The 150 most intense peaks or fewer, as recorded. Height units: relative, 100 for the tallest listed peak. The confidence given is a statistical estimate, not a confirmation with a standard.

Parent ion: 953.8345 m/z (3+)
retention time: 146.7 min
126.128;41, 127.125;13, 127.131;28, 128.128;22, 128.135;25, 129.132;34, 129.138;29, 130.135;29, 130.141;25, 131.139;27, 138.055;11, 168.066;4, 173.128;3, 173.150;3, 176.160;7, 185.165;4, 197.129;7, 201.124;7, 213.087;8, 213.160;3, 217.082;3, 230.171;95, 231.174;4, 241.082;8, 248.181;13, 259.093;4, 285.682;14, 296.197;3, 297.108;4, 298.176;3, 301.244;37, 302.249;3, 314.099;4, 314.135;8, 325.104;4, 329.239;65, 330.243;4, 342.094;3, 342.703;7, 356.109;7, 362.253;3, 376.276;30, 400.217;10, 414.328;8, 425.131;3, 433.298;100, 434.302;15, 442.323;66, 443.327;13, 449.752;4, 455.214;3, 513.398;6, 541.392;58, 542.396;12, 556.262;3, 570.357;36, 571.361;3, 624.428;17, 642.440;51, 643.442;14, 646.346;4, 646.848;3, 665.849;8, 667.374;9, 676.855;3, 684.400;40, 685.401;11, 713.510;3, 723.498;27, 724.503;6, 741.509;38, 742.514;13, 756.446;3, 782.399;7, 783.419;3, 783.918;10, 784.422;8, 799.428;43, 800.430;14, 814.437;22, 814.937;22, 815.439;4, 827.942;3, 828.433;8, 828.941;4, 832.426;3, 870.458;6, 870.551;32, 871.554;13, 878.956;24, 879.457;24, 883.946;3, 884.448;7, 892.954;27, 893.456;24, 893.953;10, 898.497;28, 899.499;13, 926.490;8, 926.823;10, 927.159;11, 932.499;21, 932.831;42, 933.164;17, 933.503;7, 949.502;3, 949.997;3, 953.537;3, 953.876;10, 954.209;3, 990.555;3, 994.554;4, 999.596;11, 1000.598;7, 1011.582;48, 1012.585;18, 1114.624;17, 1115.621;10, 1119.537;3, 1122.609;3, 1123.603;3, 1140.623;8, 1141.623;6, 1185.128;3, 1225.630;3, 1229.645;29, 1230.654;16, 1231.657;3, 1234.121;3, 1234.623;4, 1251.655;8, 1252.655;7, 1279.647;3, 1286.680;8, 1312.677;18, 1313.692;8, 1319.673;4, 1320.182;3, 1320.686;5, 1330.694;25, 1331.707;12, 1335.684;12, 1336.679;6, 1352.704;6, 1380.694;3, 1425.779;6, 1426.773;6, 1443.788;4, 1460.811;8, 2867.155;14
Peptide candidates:
  (tmt)-VLVTVEEDDTIM(ox)EELVDNHGK(tmt) | fairly high, 90%
Modifications: a TMT 6/10/11-plex tag on the N-terminus, oxidation on M12 and a TMT 6/10/11-plex tag on K21 | Elemental formula: C117[13C]8H205N27[15N]2O44S | Monoisotopic mass: 2858.4625 Da | Explained intensity: 77% | Bond coverage: 19 of 20 | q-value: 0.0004 | From protein: N-acetylneuraminate-9-phosphate synthase (NANS, Q9NR45) | Precursor neutral mass: 2858.482 Da | Stretches of unproven order: M12-E13
Interpreted peaks: 126.128 (tag reporter), 127.125 (tag reporter), 127.131 (tag reporter), 128.128 (tag reporter), 128.135 (tag reporter), 129.132 (tag reporter), 129.138 (tag reporter), 130.135 (tag reporter), 130.141 (tag reporter), 131.139 (tag reporter), 173.128 (internal VT-28), 185.165 (internal LV-28), 201.124 (internal VT), 213.160 (internal LV), 217.082 (internal DT), 230.171 (whole tag), 231.174 (whole tag+i), 241.082 (internal EE-18), 259.093 (internal EE), 285.682 (y3^2), 301.244 (a1), 302.249 (a1+i), 329.239 (b1), 330.243 (b1+i), 342.703 (y4^2), 376.276 (y1), 400.217 (y5^2), 414.328 (a2), 433.298 (y2), 434.302 (y2+i), 442.323 (b2), 443.327 (b2+i), 449.752 (y6^2), 513.398 (a3), 541.392 (b3), 542.396 (b3+i), 570.357 (y3), 571.361 (y3+i), 624.428 (b4-18), 642.440 (b4), 643.442 (b4+i), 667.374 (y4-17), 684.400 (y4), 685.401 (y4+i), 713.510 (a5), 723.498 (b5-18), 724.503 (b5-18+i), 741.509 (b5), 742.514 (b5+i), 782.399 (y5-17), 799.428 (y5), 800.430 (y5+i), 870.551 (b6), 871.554 (b6+i), 898.497 (y6), 899.499 (y6+i), 932.499 (p-64^3), 932.831 (p-64^3+i), 933.164 (p-64^3+2i), 933.503 (p-64^3+3i), 994.554 (y7-17), 999.596 (b7), 1000.598 (b7+i), 1011.582 (y7), 1012.585 (y7+i), 1114.624 (b8), 1115.621 (b8+i), 1122.609 (y8-18), 1123.603 (y8-18+i), 1140.623 (y8), 1141.623 (y8+i), 1229.645 (b9), 1230.654 (b9+i), 1231.657 (b9+2i), 1251.655 (y9-18), 1252.655 (y9-18+i), 1312.677 (b10-18), 1330.694 (b10), 1331.707 (b10+i), 1352.704 (y10-64), 1425.779 (b11-18), 1426.773 (b11-18+i), 1443.788 (b11)

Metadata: In terms of species, the sample is from Homo sapiens. Experimental condition: material: lung tissue; clinical group: never-smoker lung adenocarcinoma without EGFR or ALK alteration; extract: tryptic peptides, high-pH reversed-phase fraction, global proteome; fraction: 22. enzyme=trypsin. Spectra were acquired by HCD fragmentation; the instrument was Q Exactive.